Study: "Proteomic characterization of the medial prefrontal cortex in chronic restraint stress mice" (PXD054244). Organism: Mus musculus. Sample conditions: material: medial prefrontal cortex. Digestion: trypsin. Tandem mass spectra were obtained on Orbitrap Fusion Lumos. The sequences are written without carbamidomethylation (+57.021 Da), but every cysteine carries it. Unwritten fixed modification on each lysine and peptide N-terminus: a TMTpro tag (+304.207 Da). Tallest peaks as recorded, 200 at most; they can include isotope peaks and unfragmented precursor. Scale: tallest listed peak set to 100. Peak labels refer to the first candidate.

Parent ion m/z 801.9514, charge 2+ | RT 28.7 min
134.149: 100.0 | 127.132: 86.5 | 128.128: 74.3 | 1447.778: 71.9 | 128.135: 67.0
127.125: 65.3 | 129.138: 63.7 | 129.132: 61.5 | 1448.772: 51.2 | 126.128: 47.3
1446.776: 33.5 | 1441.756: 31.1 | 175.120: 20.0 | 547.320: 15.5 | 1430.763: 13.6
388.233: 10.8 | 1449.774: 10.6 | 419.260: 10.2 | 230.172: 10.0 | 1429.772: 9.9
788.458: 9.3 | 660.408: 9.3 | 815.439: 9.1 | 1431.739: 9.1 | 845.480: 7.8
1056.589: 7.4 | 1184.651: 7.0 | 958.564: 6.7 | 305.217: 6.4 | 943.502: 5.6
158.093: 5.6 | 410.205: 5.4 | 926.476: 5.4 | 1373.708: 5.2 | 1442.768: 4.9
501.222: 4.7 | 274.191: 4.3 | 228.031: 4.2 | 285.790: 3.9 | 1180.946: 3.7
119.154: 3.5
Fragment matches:
175.12 y1
274.19 y2
388.23 y3
815.44 y7
943.50 y8
1056.59 y9
1184.65 y10
419.26 b1
547.32 b2
660.41 b3
788.46 b4
845.48 b5
958.56 b6
158.09 y1-NH3
926.48 y8-NH3
305.22 tag ion
126.13 tag reporter
127.13 tag reporter
127.13 tag reporter
128.13 tag reporter
128.14 tag reporter
129.13 tag reporter
129.14 tag reporter
134.15 tag reporter
ID: NQIQGLQENVR
Reliability: 99%
Modified residues: only the fixed ones
Molecular formula: C61[13C]7H116N20[15N]2O22
Mass error: +4.5 ppm
Share of listed intensity explained: 72%
Cleavages seen: 9 of 10
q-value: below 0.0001
Protein's organism: Mus musculus
Neutral mass: 1601.888 Da
Stretches of unproven order: Q7-E8